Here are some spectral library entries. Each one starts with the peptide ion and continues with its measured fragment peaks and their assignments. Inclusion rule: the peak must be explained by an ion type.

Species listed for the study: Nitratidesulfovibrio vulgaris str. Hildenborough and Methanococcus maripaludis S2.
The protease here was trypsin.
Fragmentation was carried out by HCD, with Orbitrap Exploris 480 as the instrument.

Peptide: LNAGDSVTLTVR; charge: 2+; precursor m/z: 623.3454
1018.559; 1000 y10 | 947.520; 860 y9 | 228.135; 642 b2 |
775.471; 608 y7 | 589.370; 565 y5 | 890.498; 361 y8 |
688.438; 270 y6 | 211.109; 185 b2-NH3 | 1132.599; 175 y11 |
375.237; 134 y3 | 299.172; 128 b3 | 175.120; 119 y1 |
488.322; 111 y4 | 200.140; 102 a2 | 158.093; 99 y1-NH3 |
186.089; 98 NA internal | 339.169; 74 b4-NH3 | 1115.573; 57 y11-NH3 |
274.189; 45 y2 | 358.137; 41 NAGD internal | 454.197; 40 b5-NH3 |
1000.551; 40 y10-H2O | 929.510; 35 y9-H2O | 244.094; 33 AGD internal
Certainty: secure